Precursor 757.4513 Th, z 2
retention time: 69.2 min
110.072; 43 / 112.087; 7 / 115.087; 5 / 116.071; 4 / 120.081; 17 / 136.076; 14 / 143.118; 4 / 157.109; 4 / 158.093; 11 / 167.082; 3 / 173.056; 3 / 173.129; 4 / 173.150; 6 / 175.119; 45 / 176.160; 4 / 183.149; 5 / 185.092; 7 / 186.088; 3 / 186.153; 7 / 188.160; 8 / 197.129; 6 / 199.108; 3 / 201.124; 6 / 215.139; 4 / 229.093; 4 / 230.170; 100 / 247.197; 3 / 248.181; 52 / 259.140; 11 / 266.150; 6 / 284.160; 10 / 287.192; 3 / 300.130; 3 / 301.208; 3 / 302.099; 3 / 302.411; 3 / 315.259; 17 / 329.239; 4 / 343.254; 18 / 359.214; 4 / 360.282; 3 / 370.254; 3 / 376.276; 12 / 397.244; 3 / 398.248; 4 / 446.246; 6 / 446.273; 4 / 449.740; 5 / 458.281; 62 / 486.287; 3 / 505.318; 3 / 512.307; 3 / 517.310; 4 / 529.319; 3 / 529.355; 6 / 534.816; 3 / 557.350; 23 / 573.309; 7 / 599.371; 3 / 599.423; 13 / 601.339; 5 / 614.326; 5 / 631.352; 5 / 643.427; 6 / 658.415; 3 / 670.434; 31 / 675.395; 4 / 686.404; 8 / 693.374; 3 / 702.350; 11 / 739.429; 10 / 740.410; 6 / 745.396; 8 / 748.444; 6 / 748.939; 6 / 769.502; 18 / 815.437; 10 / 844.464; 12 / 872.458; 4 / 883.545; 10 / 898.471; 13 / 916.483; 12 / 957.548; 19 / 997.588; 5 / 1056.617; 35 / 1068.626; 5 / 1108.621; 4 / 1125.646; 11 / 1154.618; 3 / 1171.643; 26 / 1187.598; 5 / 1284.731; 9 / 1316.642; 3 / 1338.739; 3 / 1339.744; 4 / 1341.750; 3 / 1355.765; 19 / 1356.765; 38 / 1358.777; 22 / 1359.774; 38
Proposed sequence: [TMT6plex]-LDVLVNNAGITR - 0.99
Modifications: a TMT 6/10/11-plex tag on the N-terminus | Molecular formula: C63[13C]4H117N18[15N]O20 | Calculated mass: 1512.8827 Da | Precursor error: +3.5 ppm | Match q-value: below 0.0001 | Protein: 3-oxoacyl-[acyl-carrier-protein] reductase (Synpcc7942_0684, Q31QF3) | Residues: 87-98 | Neutral mass: 1512.888 Da | Order not shown by the fragments: I10-T11
Peak labels:
intact tag 230.170
b2 458.281
y1 175.119
y10 1056.617
b4 670.434
y11 1171.643
b3 557.350
y9 957.548
b1 343.254
b5 769.502
a1 315.259
y8 844.464
b9 1125.646
y2-NH3 259.140
y1-NH3 158.093
b6 883.545
y7 745.396
immonium R-NH3 112.087
a3 529.355
precursor-NH3 2+ 748.939
precursor-H2O 2+ 748.444
y6-NH3 614.326
b8 1068.626
b7 997.588
y6 631.352
y4 446.273
y1-H2O 157.109
y5 517.310
b9-NH3 1108.621
y11-NH3 1154.618
internal NNA 300.130

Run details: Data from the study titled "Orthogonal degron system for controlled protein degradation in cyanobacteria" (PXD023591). Derived from Synechococcus elongatus PCC 7942 = FACHB-805. The study installs and optimizes an orthogonal degron system for inducible, controlled protein degradation in the cyanobacterium Synechococcus elongatus PCC 7942. Proteome-wide effects were assessed by TMT-labelled quantitative proteomics comparing uninduced cultures with cultures induced for 2 h and 4 h, three replicates each, all multiplexed in one run. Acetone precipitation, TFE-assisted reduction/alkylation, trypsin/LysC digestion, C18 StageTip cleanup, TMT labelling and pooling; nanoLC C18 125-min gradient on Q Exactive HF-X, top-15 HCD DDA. Recorded for this sample: strain: PCC 7942; method: TMT labelling, nanoLC-MS/MS Q Exactive HF-X, HCD DDA; mixed conditions: uninduced, 2 h induced, 4 h induced degron system (3 replicates each). Peptides were produced with trypsin as the protease.